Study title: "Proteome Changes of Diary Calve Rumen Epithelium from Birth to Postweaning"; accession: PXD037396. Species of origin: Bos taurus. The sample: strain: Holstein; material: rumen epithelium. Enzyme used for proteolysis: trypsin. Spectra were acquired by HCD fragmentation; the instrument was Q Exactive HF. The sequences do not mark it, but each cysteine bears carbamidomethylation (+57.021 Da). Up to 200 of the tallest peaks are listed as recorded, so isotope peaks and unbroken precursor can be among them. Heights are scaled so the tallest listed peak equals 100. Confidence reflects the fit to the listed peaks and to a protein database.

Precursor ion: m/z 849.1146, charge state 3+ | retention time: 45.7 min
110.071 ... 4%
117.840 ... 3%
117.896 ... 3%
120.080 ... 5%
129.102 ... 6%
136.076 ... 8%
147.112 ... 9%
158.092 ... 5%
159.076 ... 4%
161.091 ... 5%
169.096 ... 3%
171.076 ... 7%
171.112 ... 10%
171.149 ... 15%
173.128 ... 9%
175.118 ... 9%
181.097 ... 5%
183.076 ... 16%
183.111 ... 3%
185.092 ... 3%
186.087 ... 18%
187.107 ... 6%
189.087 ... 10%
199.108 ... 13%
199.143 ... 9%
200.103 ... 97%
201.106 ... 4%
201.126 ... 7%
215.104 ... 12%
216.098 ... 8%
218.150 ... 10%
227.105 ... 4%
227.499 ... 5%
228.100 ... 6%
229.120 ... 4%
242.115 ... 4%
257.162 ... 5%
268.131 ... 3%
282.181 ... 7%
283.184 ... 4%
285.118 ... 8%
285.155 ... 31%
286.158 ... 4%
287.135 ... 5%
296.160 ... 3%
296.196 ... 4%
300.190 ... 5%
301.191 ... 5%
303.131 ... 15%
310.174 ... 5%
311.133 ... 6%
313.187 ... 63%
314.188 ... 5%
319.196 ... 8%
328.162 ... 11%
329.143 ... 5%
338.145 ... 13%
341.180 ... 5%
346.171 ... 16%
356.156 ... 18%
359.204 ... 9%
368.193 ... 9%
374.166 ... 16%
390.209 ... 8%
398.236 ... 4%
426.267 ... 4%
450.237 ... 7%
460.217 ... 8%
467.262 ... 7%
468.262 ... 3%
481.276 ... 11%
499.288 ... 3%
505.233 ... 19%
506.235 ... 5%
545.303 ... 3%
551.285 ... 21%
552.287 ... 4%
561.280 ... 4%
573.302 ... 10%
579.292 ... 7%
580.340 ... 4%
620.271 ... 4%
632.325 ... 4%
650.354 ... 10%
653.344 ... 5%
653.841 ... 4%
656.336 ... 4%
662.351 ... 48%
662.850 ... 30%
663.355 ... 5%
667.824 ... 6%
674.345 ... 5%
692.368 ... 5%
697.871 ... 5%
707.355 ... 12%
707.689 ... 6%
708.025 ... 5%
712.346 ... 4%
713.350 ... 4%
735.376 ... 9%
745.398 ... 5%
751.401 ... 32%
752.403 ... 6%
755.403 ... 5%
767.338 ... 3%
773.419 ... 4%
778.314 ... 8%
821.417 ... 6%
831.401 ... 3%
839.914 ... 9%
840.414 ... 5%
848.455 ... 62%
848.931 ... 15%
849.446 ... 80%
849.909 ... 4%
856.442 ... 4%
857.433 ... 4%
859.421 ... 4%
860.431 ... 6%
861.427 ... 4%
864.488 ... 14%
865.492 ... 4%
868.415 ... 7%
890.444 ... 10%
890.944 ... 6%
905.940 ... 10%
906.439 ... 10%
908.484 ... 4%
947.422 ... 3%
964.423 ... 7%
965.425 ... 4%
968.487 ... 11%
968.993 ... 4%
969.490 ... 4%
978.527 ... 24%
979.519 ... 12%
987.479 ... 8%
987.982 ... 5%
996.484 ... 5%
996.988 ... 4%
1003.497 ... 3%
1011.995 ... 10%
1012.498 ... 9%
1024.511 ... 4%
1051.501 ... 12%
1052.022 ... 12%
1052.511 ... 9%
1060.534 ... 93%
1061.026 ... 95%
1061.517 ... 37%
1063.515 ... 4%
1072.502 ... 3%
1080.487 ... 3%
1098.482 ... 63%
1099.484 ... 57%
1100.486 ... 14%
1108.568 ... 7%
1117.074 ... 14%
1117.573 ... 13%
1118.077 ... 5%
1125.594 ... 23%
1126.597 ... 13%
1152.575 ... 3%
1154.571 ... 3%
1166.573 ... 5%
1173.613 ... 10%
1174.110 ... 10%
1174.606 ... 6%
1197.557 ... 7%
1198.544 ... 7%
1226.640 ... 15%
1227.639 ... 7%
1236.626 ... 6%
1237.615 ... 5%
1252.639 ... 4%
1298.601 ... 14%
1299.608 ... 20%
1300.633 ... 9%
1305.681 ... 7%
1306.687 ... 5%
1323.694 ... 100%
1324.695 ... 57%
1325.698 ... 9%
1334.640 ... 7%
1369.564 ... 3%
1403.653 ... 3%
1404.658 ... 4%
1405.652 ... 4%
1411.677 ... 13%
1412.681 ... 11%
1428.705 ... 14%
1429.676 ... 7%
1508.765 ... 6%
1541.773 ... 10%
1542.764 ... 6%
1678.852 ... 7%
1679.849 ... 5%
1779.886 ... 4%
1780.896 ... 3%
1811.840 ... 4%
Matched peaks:
147.112 → y1 +K
310.174 → y2 +Y
868.415 → y7
1024.511 → y8 +R
1152.575 → y9 +Q
1428.705 → y11 +EF
1541.773 → y12 +L
1678.852 → y13 +H
839.914 → y13++
1779.886 → y14 +T
890.444 → y14++
968.487 → y16++ +GV
1011.995 → y17++ +S
1060.534 → y18++ +P
1117.074 → y19++ +L
1173.613 → y20++ +L
200.103 → b2 +AQ
313.187 → b3 +L
426.267 → b4 +L
129.102 → y1-H2O
1411.677 → y11-NH3
831.401 → y13-NH3++
1003.497 → y17-NH3++
1052.022 → y18-NH3++
1108.568 → y19-NH3++
183.076 → b2-NH3
296.160 → b3-NH3
650.354 → b7-NH3
242.115 → internal PSG
341.180 → internal PSGV
561.280 → internal EFQR
579.292 → internal PSGVTH
110.071 → imm(H)
120.080 → imm(F)
136.076 → imm(Y)
201.106 → b2 13C
314.188 → b3 13C
840.414 → y13++ 13C
890.944 → y14++ 13C
968.993 → y16++ 13C
969.490 → y16++ 13C2
1012.498 → y17++ 13C
1061.026 → y18++ 13C
1117.573 → y19++ 13C
1118.077 → y19++ 13C2
1174.110 → y20++ 13C
1174.606 → y20++ 13C2
1412.681 → y11-NH3 13C
1542.764 → y12 13C
1679.849 → y13 13C
1780.896 → y14 13C
Call: AQLLPSGVTHLEFQRPQGFEYK
Confidence: almost certain, 99%
Runners-up: nothing close
Formula: C117H177N31O33 | Calculated mass: 2544.3125 Da | Matched intensity: 30% | Bonds covered: 14 of 21 | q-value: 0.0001 | Protein: NAD(P)H oxidase (H2O2-forming) (DUOX2, E1BMS3) | Location: 1274-1295 | Measured neutral mass: 2544.322 Da | Order not shown by the fragments: A1-Q2, G7-V8, E12-F13, P16-E20
Apparently also in the isolation window: STGGAPTFNITVTMTAK, charge 2, m/z 848.93; its peaks: b2 189.087, y2 218.150, b4 303.131, y3 319.196, b5 374.166, y4 450.237, y5 551.285, y7 751.401, y8 864.488, y9 978.527, y10 1125.594, y11 1226.640, y12 1323.694